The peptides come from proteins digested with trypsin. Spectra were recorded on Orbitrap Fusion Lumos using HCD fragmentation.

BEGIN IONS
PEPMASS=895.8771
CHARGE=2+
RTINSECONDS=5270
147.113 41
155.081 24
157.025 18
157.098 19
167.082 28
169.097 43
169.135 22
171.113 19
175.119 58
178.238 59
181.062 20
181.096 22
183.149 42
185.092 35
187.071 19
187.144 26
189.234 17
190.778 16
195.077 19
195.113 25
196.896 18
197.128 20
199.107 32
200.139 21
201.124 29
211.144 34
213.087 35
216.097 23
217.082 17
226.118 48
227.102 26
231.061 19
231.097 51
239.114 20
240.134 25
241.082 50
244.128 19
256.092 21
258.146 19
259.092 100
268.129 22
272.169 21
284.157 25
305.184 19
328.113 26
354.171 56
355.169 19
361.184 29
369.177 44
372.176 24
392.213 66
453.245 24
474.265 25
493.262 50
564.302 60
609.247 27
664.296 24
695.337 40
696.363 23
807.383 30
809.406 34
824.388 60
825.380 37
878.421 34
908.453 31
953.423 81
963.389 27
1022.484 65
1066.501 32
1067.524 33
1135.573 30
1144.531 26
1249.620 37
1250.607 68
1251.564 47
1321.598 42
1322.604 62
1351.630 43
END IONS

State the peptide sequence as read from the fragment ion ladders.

Precursor (2+) at m/z 895.8771: neutral mass 1789.740 Da.

Reading the y ions from the C-terminus, with water plus a proton (19.018) as the start:
y1 147.113: +128.095 = K
y3 305.184: +158.071 = a gap that fits A + S, or G + T (order open)
y4 392.213: +87.029 = S
y5 493.262: +101.049 = T
y6 564.302: +71.040 = A
y7 695.337: +131.035 = M
y8 824.388: +129.051 = E
y9 953.423: +129.035 = E
y10 1066.501: +113.078 = L/I
MH+ minus the last y ion: 724.25 = an unassigned stretch

b series, read from the N-terminus, starting from a proton (1.007):
b2 259.092: +258.085 = a mass that would fit E + E
b3 372.176: +113.084 = L/I

The complement of y 1066.501 lies 353.08 from b 372.176: an unassigned stretch

What the steps support is <gap 258.085>L<gap 353.08>LEEMATS<gap 158.071>K; they leave the rest open. Each L may be isoleucine.

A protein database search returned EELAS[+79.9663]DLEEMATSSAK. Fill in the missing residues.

Gap 258.085 -> EE (258.085)
Gap 353.08 -> AS[+79.9663]D (353.062)
Gap 158.071 -> SA (158.069)
Total: 1789.733 Da calculated, 1789.740 Da from the precursor.

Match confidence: very high
Annotation: 147.113 (y_1), 305.184 (y_3), 392.213 (y_4), 493.262 (y_5), 564.302 (y_6), 695.337 (y_7), 824.388 (y_8), 953.423 (y_9), 1066.501 (y_10), 259.092 (b_2), 372.176 (b_3), 200.139 (y_2-H2O), 201.124 (y_2-NH3), 1321.598 (y_13-H3PO4), 241.082 (b_2-H2O), 354.171 (b_3-H2O), 231.097 (a_2), 1322.604 (y_13-H3PO4 iso1)